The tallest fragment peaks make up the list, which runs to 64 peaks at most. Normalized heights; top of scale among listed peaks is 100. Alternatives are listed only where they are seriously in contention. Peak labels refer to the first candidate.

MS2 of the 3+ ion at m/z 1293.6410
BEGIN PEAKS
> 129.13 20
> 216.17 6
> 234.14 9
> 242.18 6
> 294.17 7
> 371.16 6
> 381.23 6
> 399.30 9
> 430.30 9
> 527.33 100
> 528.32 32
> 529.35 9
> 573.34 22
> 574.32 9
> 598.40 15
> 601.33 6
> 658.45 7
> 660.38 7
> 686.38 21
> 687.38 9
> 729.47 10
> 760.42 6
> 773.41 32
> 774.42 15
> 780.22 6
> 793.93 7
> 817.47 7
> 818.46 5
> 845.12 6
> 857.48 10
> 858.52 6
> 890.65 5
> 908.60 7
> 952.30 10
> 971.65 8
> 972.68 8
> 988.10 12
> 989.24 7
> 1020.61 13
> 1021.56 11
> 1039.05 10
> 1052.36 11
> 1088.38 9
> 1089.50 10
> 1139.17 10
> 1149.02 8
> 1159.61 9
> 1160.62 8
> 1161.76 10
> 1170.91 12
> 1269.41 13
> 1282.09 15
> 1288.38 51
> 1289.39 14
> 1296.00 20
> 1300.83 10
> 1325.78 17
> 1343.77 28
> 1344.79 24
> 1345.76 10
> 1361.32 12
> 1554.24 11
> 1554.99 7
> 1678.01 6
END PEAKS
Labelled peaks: 234.14 = y2+; 430.30 = y4+; 527.33 = y5+; 598.40 = y6+; 729.47 = y7+; 857.48 = y8+; 1020.61 = y9+; 1343.77 = y12+; 780.22 = y14++; 908.60 = y17++; 952.30 = y18++; 1282.09 = y26++; 1554.24 = y32++; 242.18 = b2+; 371.16 = b3+; 573.34 = b5+; 686.38 = b6+; 773.41 = b7+; 971.65 = b9+; 1159.61 = b11+; 129.13 = y1-H2O+; 216.17 = y2-H2O+; 528.32 = y5+ isotope; 574.32 = b5+ isotope; 687.38 = b6+ isotope; 774.42 = b7+ isotope; 858.52 = y8+ isotope; 1160.62 = b11+ isotope; 1344.79 = y12+ isotope
Leading candidate: IKESDISPTGMASQSASSGAASGAESKPLIYQMAPPVSK
How sure: 0.99
Elemental formula: C165H272N44O59S2 | Bond coverage: 19 of 38 | Protein: Adenomatous polyposis coli protein (Apc, Q61315) | Position in protein: 2615-2653 | Organism: Mus musculus | Precursor neutral mass: 3877.901 Da

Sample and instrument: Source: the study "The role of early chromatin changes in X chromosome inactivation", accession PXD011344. The biological source of the sample is Mus musculus. Recorded for this sample: strain: TX1072 female embryonic stem cell line or derived clone; material: embryonic stem cell nuclear extract; extract: anti-FLAG immunoprecipitation, on-bead digest. The proteins were cleaved with trypsin. Data were collected with HCD fragmentation on Orbitrap Fusion. Fragments were measured at unit resolution, so match them within 0.5 m/z.